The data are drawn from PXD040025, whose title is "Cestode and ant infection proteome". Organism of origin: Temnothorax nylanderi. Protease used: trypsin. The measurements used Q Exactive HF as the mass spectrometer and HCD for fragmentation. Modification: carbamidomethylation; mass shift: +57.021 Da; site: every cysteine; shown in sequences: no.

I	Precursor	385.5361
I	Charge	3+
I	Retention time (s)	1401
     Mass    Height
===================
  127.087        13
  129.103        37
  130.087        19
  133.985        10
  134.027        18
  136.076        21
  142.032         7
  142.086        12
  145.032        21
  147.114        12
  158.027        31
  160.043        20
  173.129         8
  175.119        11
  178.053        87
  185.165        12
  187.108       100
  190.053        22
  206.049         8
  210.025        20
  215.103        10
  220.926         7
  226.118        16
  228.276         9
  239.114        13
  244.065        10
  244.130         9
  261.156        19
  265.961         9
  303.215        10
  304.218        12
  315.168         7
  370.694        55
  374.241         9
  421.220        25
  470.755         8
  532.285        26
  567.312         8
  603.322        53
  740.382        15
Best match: DVVTHAGNSVR
Match probability: 99%
PTMs: none
Elemental formula: C47H79N17O17
Precursor mass error: +2.1 ppm
Matched intensity: 37%
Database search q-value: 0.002
Precursor neutral mass: 1153.586 Da
Residues whose order the peaks leave open: D1-V2, G7-V10
Peak annotations:
a2	187.108
y7++	370.694
y6	603.322
y5	532.285
y8++	421.220
y7	740.382
y1	175.119
b2	215.103
y9++	470.755